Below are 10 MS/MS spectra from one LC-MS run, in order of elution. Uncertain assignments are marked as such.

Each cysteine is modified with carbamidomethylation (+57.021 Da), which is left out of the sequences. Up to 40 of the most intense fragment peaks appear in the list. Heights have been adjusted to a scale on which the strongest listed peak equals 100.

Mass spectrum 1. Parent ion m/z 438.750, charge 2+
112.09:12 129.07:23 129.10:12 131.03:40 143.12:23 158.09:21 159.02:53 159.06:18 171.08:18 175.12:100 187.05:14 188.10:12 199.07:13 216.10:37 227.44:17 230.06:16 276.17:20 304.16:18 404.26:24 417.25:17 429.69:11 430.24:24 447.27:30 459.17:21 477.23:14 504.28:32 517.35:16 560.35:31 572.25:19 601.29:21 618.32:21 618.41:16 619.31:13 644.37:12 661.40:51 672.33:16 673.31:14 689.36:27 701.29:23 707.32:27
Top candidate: TNTLK[Carbamyl]TR, very likely
Peak identities:
mz,ion
112.09,R-NH3 immonium
158.09,y1-NH3
175.12,y1
188.10,a2
199.07,b2-NH3
216.10,b2
276.17,y2
447.27,y3
560.35,y4
644.37,y5-NH3
661.40,y5

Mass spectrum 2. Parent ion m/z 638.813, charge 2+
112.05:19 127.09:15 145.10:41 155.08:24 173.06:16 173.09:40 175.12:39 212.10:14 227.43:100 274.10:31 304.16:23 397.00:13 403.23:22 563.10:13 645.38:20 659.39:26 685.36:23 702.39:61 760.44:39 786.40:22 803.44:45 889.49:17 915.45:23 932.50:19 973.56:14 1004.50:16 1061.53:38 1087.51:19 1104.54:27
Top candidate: ATGDETGAK[Carbamyl]VER, very likely
Peak identities:
mz,ion
145.10,a2
155.08,b2-H2O
173.06,int GD
173.09,b2
175.12,y1
212.10,b3-H2O
274.10,int TGD
304.16,y2
403.23,y3
645.38,y5
685.36,y6-NH3
702.39,y6
803.44,y7
915.45,y8-NH3
1087.51,y10-NH3
1104.54,y10

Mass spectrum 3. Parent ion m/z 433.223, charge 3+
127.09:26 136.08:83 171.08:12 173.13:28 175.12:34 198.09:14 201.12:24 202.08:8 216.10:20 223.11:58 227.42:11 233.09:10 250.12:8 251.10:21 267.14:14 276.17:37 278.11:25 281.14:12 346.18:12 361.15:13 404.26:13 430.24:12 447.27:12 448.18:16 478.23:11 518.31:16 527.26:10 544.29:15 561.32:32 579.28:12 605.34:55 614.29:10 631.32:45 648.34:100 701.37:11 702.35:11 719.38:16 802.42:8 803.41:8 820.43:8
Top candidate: LSYNTASNK[Carbamyl]TR, very likely
Peak identities:
mz,ion
136.08,Y immonium
173.13,a2
175.12,y1
198.09,int NT-H2O
201.12,b2
202.08,int SN
216.10,int NT
223.11,int SY-CO
233.09,int SY-H2O
250.12,int YN-CO
251.10,int SY
276.17,y2
278.11,int YN
346.18,b3-H2O
430.24,y3-NH3
447.27,y3
478.23,b4
544.29,y4-NH3
561.32,y4
579.28,b5
631.32,y5-NH3
648.34,y5
701.37,y6-H2O
702.35,y6-NH3
719.38,y6
802.42,y7-H2O
803.41,y7-NH3
820.43,y7

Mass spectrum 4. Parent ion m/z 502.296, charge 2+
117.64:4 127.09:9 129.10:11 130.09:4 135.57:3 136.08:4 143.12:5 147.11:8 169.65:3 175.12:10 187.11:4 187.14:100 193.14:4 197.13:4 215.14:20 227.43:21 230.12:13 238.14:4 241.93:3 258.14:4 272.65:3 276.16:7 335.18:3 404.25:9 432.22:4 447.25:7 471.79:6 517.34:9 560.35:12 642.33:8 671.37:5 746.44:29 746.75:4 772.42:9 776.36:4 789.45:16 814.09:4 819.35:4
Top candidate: TLTQIK[Carbamyl]EK, likely
Peak identities:
mz,ion
129.10,y1-H2O
130.09,y1-NH3
147.11,y1
187.14,a2
197.13,b2-H2O
215.14,b2
230.12,int TQ
258.14,y2-H2O
276.16,y2
447.25,y3
560.35,y4
671.37,y5-NH3
772.42,y6-NH3
789.45,y6

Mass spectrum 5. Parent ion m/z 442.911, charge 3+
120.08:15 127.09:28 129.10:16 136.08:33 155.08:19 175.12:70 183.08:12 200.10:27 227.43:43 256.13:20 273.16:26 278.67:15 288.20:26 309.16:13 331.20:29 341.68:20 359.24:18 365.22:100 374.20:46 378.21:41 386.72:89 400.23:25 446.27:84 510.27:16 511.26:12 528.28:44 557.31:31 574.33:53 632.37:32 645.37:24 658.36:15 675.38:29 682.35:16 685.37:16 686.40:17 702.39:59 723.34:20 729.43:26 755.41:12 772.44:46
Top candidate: [Carbamyl]-TKTPGPGAQSALR, likely; alternatively TK[Carbamyl]TPGPGAQSALR, long shot
Localization is not certain.
Peak identities, taking the likeliest candidate:
mz,ion
127.09,int PG-CO
155.08,int PG
175.12,y1
200.10,int AQ
256.13,b2-NH3
273.16,b2
278.67,y5-H2O^2
288.20,y2
309.16,int PGPG
341.68,b7^2
359.24,y3
374.20,b3
400.23,y8^2
446.27,y4
510.27,b5-H2O
511.26,b11-H2O^2
528.28,b5
557.31,y5-NH3
574.33,y5
645.37,y6
682.35,b7
702.39,y7

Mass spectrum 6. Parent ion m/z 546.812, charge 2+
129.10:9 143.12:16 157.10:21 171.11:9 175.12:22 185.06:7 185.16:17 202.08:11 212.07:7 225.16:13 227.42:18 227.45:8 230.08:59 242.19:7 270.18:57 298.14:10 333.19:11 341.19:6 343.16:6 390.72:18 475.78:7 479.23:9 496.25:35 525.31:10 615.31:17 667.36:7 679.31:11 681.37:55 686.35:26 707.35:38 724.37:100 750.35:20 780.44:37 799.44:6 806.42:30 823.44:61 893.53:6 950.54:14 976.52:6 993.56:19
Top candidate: VGIVGK[Carbamyl]YGTR, very likely
Peak identities:
mz,ion
129.10,a2
143.12,int GI-CO
157.10,b2
171.11,int GI
175.12,y1
242.19,a3
270.18,b3
333.19,y3
479.23,y4-NH3
496.25,y4
667.36,y5
707.35,y6-NH3
724.37,y6
799.44,b8-H2O
806.42,y7-NH3
823.44,y7
976.52,y9-NH3
993.56,y9

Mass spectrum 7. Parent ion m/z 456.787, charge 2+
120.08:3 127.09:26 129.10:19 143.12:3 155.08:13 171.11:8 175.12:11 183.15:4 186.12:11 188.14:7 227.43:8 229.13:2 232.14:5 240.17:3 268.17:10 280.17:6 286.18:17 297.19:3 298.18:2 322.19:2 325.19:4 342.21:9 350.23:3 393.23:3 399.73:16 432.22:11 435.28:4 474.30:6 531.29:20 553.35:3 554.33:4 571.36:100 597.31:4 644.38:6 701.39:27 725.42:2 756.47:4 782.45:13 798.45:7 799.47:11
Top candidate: LGK[Carbamyl]PSLVR, very likely
Peak identities:
mz,ion
143.12,a2
171.11,b2
175.12,y1
229.13,int GK[Carbamyl]
286.18,y5^2
325.19,b3-NH3
342.21,b3
474.30,y4
553.35,y5-H2O
554.33,y5-NH3
571.36,y5
782.45,y7-NH3

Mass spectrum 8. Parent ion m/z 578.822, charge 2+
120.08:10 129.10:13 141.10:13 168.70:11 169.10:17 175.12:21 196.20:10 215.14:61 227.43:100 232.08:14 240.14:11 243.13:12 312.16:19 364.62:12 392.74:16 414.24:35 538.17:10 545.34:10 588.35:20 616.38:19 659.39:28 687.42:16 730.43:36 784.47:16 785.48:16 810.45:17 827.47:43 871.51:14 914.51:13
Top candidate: ELSPAALEK[Carbamyl]R, very likely
Peak identities:
mz,ion
141.10,int PA-CO
169.10,int PA
175.12,y1
215.14,a2
240.14,int PAA
243.13,b2
312.16,b3-H2O
414.24,y7^2
588.35,y4
659.39,y5
730.43,y6
810.45,y7-NH3
827.47,y7
914.51,y8

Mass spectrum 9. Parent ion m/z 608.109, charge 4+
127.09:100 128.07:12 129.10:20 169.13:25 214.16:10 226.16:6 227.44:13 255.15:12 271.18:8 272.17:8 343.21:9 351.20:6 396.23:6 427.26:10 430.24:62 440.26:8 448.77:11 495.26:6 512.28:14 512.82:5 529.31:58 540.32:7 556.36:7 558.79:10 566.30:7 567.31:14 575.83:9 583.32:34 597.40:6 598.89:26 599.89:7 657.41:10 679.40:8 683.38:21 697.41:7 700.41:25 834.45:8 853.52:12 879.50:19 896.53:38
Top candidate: KPLTVLNKGLENPLPERPREK isolated at M+1, toss-up
Peak identities:
mz,ion
129.10,y1-H2O
226.16,b2
343.21,y5^2
512.28,y13^3
529.31,y4

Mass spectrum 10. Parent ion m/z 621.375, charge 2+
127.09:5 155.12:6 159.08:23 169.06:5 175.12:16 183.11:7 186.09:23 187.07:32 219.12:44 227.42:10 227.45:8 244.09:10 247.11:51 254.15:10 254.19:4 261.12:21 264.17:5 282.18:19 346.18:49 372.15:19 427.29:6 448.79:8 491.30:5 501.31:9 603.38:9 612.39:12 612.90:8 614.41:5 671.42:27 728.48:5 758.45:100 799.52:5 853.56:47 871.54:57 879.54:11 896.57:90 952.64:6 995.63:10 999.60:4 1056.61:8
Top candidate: M[Oxidation]VVPAALK[Carbamyl]VVR, likely
Peak identities:
mz,ion
175.12,y1
183.11,b2-CH4SO
219.12,a2
247.11,b2
282.18,b3-CH4SO
346.18,b3
448.79,y8^2
728.48,y6
799.52,y7
879.54,y8-NH3
896.57,y8
995.63,y9

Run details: Source organism: Homo sapiens. Sample conditions: strain: HEK293T; material: cells; genotype: nuclear polyG-EGFP overexpression; treatment: transfection with polyG-EGFP plasmid; time: 48 hours post transfection; extract: purified sarcosyl-insoluble inclusion fraction. The protease used was trypsin. The instrument in this experiment was timsTOF Pro; ions were fragmented by HCD.